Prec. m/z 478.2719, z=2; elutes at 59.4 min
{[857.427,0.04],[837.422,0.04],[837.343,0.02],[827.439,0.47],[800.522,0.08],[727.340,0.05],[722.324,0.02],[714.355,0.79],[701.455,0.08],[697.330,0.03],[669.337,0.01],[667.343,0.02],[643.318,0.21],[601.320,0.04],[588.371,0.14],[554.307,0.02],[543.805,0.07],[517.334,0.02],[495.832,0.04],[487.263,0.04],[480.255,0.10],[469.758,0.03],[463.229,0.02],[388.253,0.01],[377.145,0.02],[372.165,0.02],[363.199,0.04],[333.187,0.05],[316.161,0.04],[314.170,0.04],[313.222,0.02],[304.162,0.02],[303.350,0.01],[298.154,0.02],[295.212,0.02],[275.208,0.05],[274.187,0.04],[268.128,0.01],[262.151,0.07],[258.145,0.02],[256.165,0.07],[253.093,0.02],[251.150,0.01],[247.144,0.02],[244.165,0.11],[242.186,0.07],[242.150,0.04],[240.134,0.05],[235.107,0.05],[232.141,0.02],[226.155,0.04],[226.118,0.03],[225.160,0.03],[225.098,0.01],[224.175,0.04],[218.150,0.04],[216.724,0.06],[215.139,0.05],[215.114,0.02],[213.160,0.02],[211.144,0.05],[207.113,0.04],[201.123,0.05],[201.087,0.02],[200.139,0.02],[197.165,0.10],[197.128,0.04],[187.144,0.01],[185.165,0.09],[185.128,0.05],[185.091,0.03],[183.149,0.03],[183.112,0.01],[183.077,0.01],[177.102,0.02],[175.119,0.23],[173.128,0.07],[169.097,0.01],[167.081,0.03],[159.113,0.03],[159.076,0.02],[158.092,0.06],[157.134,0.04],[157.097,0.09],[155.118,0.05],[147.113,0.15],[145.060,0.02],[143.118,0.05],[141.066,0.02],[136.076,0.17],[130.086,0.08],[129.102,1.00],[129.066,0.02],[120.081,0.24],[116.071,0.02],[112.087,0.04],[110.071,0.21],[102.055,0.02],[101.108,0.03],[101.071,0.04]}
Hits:
  KLAYFTGR | 0.99
Modifications: none
Theoretical neutral mass: 954.5287 Da
Bonds covered: 7 of 7
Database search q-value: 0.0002
Precursor neutral mass: 954.529 Da
Labelled peaks: y6 714.355, y7 827.439, imm. F 120.081, y1 175.119, y5 643.318, imm. Y 136.076, y4 480.255, b2 242.186, y1-NH3 158.092, y3 333.187, b2-H2O 224.175, imm. R-NH3 112.087, y3-NH3 316.161, b2-NH3 225.160, a1 101.108, y6-NH3 697.330, precursor-NH3++ 469.758, b3 313.222, y2 232.141, b3-H2O 295.212, y2-NH3 215.114, y4-NH3 463.229

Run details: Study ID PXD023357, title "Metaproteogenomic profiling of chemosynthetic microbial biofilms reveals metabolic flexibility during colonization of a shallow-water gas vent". Sample conditions: organism: microbial mat metagenome (Epsilon- and Gammaproteobacteria); material: filamentous microbial biofilm; setting: shallow-water marine gas vent, about 3 m depth; extract: total protein, Laemmli buffer and urea, in-gel trypsin digest; method: label-free nanoLC-MS/MS, C18, Q Exactive HF, data-dependent acquisition. Cleaved with trypsin.